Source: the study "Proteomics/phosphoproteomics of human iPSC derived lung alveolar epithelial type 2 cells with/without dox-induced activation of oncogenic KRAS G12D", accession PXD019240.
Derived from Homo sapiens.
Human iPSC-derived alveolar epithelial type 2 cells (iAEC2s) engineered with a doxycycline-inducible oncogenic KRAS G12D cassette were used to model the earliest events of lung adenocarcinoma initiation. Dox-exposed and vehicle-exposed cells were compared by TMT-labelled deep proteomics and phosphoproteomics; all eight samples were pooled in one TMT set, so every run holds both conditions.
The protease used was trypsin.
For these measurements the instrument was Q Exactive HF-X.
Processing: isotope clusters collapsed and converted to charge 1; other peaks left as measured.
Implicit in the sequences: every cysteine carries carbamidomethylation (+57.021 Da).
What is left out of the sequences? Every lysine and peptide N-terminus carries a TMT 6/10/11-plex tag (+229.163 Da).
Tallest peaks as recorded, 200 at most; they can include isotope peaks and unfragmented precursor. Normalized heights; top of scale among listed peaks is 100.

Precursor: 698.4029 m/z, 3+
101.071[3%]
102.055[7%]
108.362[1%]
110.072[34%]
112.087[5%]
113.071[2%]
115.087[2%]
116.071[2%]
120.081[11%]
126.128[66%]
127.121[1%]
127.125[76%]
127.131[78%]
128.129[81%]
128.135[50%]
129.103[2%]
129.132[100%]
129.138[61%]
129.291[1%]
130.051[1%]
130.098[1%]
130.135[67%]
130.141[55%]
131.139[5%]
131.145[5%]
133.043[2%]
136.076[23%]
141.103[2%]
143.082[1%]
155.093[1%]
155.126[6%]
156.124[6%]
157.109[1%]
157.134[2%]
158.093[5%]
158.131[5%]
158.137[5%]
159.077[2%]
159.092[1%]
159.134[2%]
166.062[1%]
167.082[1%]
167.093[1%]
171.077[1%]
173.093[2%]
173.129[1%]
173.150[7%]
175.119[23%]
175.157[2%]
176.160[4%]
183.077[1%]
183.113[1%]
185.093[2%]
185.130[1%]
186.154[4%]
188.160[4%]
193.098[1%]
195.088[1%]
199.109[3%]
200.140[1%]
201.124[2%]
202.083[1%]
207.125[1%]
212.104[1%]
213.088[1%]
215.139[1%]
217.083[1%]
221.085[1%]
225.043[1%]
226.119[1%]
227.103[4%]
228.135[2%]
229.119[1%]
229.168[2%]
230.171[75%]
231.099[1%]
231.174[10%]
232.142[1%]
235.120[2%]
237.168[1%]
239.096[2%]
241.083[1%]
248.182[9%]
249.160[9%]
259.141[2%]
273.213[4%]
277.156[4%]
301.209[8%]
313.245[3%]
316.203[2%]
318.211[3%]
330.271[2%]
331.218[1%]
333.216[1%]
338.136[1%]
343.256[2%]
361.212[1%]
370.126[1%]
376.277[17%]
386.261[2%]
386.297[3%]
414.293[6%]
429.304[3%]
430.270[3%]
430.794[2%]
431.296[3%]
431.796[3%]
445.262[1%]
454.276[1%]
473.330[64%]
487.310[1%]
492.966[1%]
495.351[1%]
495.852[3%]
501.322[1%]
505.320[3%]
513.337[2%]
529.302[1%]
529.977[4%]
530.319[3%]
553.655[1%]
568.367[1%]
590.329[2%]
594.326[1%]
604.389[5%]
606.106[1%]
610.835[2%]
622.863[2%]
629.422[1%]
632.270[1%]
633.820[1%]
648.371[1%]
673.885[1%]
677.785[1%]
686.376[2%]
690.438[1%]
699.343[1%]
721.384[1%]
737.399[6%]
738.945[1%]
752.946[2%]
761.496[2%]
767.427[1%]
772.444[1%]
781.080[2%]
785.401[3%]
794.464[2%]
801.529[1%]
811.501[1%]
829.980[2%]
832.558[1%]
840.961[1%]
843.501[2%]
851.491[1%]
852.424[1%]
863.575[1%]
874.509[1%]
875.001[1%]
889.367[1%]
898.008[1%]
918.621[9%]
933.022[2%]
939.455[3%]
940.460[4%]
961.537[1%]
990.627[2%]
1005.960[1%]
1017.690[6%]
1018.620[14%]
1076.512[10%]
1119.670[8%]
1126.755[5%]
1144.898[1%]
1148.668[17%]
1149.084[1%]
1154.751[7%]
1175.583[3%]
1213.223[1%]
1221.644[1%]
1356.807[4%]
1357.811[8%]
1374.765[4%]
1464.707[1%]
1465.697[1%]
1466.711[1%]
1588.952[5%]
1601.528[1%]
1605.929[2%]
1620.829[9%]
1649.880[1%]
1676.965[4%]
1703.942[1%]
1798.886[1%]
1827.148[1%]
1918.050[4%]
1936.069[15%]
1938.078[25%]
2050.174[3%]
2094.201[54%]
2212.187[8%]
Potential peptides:
#1 AIFKVHSDFTAAATR (very strong)
Mods: only the fixed ones
Theoretical neutral mass: 2092.1835 Da
Precursor error: +1.6 ppm
Share of listed intensity explained: 61%
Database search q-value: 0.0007
Source protein: Clustered mitochondria protein homolog (CLUH, O75153)
Location: 381-395
Precursor neutral mass: 2092.187 Da
Residues whose order the peaks leave open: F3-K4, T10-T14
Identified fragments:
m/z 129.13: reporter
m/z 128.13: reporter
m/z 127.13: reporter
m/z 127.13: reporter
m/z 230.17: tag ion
m/z 130.14: reporter
m/z 126.13: reporter
m/z 129.14: reporter
m/z 130.14: reporter
m/z 128.14: reporter
m/z 110.07: Imm-H
m/z 175.12: y1+
m/z 120.08: Imm-F
m/z 231.17: tag ion 13C
m/z 1076.51: y10+
m/z 918.62: b4+
m/z 301.21: b1+
m/z 1154.75: b6+
m/z 737.40: y7+
m/z 414.29: b2+
m/z 1017.69: b5+
m/z 131.15: reporter
m/z 131.14: reporter
m/z 112.09: Imm-R-NH3
m/z 158.09: y1-NH3+
m/z 1126.76: a6+
m/z 273.21: a1+
m/z 1356.81: b8+
m/z 1175.58: y11+
m/z 939.46: y9+
m/z 386.30: a2+
m/z 259.14: y2-NH3+
m/z 590.33: y6+
m/z 157.11: y1-H2O+
m/z 127.12: reporter
m/z 852.42: y8+